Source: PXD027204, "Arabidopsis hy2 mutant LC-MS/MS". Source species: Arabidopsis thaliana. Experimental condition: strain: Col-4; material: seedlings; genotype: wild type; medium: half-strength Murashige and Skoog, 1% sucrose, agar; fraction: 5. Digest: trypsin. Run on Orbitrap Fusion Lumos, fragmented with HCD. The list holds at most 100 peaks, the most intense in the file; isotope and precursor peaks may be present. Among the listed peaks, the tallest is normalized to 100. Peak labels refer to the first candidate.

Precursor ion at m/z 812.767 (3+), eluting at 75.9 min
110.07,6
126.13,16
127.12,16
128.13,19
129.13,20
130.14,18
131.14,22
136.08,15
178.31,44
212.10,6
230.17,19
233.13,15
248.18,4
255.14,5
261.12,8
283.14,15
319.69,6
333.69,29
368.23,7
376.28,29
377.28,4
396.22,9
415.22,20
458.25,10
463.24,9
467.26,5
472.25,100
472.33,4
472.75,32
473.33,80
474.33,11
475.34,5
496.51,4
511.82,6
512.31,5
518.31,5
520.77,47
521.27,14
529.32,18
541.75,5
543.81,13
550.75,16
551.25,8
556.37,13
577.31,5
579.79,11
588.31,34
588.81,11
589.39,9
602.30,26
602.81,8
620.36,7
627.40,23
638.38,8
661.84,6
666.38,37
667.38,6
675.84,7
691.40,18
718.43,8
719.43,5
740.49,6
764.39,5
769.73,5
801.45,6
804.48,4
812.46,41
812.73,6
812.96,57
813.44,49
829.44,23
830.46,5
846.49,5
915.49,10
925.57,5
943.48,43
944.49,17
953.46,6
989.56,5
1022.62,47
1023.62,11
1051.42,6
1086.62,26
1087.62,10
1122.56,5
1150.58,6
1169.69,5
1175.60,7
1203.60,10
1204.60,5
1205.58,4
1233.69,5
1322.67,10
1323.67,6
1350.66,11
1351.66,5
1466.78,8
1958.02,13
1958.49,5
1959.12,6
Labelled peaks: 376.28 (y1+ +K[+229.1629]) | 473.33 (y2+ +P) | 620.36 (y3+ +M[+15.9949]) | 691.40 (y4+ +A) | 804.48 (y5+ +I) | 989.56 (y8+ +GGA) | 1086.62 (y9+ +P) | 543.81 (y9++) | 1233.69 (y10+ +F) | 529.32 (b3+ +[+229.1629]-EGL) | 666.38 (b4+ +H) | 333.69 (b4++) | 829.44 (b5+ +Y) | 415.22 (b5++) | 943.48 (b6+ +N) | 472.25 (b6++) | 520.77 (b7++ +P) | 1203.60 (b8+ +Y) | 602.30 (b8++) | 1350.66 (b9+ +F) | 675.84 (b9++) | 556.37 (y3-CH4SO+) | 627.40 (y4-CH4SO+) | 740.49 (y5-CH4SO+) | 925.57 (y8-CH4SO+) | 1022.62 (y9-CH4SO+) | 511.82 (y9-CH4SO++) | 1169.69 (y10-CH4SO+) | 463.24 (b6-H2O++) | 638.38 (a4+) | 801.45 (a5+) | 915.49 (a6+) | 1175.60 (a8+) | 1322.67 (a9+) | 212.10 (internal NP) | 233.13 (internal PY-CO) | 261.12 (internal PY) | 283.14 (internal PGGA) | 396.22 (internal PGGAI) | 467.26 (internal PGGAIA) | 110.07 (imm H) | 136.08 (imm Y) | 230.17 (cleaved tag) | 126.13 (reporter) | 127.12 (reporter) | 128.13 (reporter) | 129.13 (reporter) | 130.14 (reporter) | 131.14 (reporter) | 377.28 (y1+ M+1) | 472.75 (b6++ M+1) | 474.33 (y2+ M+1) | 512.31 (y9-CH4SO++ M+1) | 521.27 (b7++ M+1) | 602.81 (b8++ M+1) | 667.38 (b4+ M+1) | 944.49 (b6+ M+1) | 1023.62 (y9-CH4SO+ M+1) | 1087.62 (y9+ M+1) | 1204.60 (b8+ M+1) | 1323.67 (a9+ M+1) | 1351.66 (b9+ M+1)
Candidate: [+229.1629]-EGLHYNPYFPGGAIAM[+15.9949]PK[+229.1629]
Assignment confidence: 0.99
PTMs: a TMT 6/10/11-plex tag on the N-terminus, oxidation on M16 and a TMT 6/10/11-plex tag on K18 | Elemental formula: C108[13C]8H172N24[15N]2O29S | Theoretical neutral mass: 2435.2713 Da | Explained intensity: 71% | Bonds covered: 13 of 17 | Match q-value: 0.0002 | Order not shown by the fragments: E1-L3, G11-A13